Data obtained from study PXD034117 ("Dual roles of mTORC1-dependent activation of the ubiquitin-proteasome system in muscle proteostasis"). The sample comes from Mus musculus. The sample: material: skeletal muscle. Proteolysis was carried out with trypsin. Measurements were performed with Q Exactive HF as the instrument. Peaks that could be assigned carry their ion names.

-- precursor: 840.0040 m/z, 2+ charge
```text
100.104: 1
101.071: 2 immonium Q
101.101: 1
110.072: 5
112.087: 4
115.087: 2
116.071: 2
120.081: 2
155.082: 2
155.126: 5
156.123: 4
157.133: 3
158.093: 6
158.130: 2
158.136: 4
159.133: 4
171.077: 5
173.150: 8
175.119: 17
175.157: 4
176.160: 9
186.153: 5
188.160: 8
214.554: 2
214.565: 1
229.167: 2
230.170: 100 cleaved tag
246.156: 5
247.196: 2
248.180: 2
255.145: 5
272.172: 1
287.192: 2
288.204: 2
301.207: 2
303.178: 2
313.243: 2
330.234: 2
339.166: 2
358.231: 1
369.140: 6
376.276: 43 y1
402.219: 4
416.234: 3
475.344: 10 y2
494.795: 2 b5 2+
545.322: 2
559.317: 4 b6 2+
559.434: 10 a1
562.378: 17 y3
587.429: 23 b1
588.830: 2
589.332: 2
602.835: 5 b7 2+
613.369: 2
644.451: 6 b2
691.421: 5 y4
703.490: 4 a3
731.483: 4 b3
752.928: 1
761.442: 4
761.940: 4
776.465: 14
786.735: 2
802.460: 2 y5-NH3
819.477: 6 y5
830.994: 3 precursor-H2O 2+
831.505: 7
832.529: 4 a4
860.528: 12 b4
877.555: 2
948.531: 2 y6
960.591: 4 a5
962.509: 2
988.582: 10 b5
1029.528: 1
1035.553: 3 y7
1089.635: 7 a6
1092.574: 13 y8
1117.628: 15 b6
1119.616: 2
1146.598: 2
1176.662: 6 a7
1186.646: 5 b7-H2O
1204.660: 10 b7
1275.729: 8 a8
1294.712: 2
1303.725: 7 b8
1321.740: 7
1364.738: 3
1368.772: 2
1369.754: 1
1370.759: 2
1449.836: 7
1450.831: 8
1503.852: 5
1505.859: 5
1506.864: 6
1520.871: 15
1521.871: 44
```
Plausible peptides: {"[TMT6plex]-K[TMT6plex]GSEQESVK[TMT6plex]": "99%"}
PTMs: a TMT 6/10/11-plex tag on the N-terminus, a TMT 6/10/11-plex tag on K1 and a TMT 6/10/11-plex tag on K9
Chemical formula: C64[13C]12H130N15[15N]3O23
Precursor mass error: +3.8 ppm
Bond coverage: 8 of 8
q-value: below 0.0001
Protein match: cAMP-dependent protein kinase catalytic subunit alpha (Prkaca, P05132)
Position in protein: 9-17
Stretches of unproven order: none